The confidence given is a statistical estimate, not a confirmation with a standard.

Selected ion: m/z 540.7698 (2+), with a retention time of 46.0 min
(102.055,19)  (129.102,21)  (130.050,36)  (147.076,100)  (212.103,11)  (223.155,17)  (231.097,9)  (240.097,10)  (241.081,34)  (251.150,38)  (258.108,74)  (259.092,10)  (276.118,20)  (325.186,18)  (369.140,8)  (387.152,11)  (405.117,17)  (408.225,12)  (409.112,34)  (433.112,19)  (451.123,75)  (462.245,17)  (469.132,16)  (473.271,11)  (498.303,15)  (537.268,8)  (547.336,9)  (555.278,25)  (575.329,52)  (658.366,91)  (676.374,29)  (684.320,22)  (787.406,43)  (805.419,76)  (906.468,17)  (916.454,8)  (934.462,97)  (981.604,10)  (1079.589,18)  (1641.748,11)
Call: HLPNLTEEQ (firm)
Formula: C46H73N13O17
Calculated monoisotopic mass: 1079.5247 Da
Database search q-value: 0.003
Protein: Immunoglobulin G-binding protein A (spa, P38507)
Organism: Staphylococcus aureus
Peaks accounted for:
m/z 102.055: immonium E
m/z 130.050: y1-NH3
m/z 147.076: y1
m/z 212.103: PN internal
m/z 223.155: a2
m/z 231.097: TE internal
m/z 251.150: b2
m/z 258.108: y2-H2O
m/z 259.092: y2-NH3
m/z 276.118: y2
m/z 325.186: LPN internal
m/z 387.152: y3-H2O
m/z 462.245: b4
m/z 547.336: a5
m/z 555.278: PNLTE internal
m/z 575.329: b5
m/z 658.366: b6-H2O
m/z 676.374: b6
m/z 684.320: PNLTEE internal
m/z 787.406: b7-H2O
m/z 805.419: b7
m/z 906.468: a8
m/z 916.454: b8-H2O
m/z 934.462: b8

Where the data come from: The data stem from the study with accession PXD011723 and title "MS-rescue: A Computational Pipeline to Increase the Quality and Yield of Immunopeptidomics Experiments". The analysed material came from Homo sapiens. Measurement was carried out with no protease digestion. Instrument for these spectra: Orbitrap Fusion Lumos.